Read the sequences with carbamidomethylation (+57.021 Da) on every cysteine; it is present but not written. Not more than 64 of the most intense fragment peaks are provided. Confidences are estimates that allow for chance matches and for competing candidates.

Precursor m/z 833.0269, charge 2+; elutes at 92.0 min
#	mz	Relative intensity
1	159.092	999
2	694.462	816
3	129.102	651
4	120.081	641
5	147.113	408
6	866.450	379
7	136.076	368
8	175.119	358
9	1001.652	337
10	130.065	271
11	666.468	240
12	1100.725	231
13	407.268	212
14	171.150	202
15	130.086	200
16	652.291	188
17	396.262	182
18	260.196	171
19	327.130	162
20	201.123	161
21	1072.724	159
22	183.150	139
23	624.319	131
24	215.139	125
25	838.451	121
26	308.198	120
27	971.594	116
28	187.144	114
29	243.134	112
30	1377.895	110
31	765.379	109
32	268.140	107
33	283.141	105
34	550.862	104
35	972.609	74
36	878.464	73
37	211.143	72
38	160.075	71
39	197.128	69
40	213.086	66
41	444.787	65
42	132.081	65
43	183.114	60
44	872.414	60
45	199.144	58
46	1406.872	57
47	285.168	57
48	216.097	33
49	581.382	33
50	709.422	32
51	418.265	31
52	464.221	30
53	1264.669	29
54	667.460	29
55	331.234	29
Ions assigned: {"y1 +K": 147.113, "y2 +L": 260.196, "y3 +A": 331.234, "y4 +S": 418.265, "y9": 971.594, "b5": 581.382, "b6 +I": 694.462, "b7++ +P": 396.262, "b8++ +P": 444.787, "b9 +L": 1001.652, "b10 +V": 1100.725, "b10++": 550.862, "y1-H2O": 129.102, "y1-NH3": 130.086, "a6": 666.468, "a10": 1072.724, "IPP internal": 308.198, "PPLV internal": 407.268, "Imm-F": 120.081}
Match: RLPLTIPPLVFSALK
Probability: 99%
Modified residues: none | Formula: C81H137N19O18 | Precursor mass error: +0.2 ppm | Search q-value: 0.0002 | Order not shown by the fragments: R1-T5

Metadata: The sample was taken from Arabidopsis thaliana. Recorded for this sample: strain: Col-0; material: roots; treatment: naphthyl acetic acid; dose: 5 µM; time: 3 days after treatment (17 days growth); medium: 0.3x Murashige and Skoog, 1% sucrose, liquid; extract: anti-GFP co-immunoprecipitation of crosslinked microsomes. Protein digestion was performed with trypsin. The data come from Q Exactive.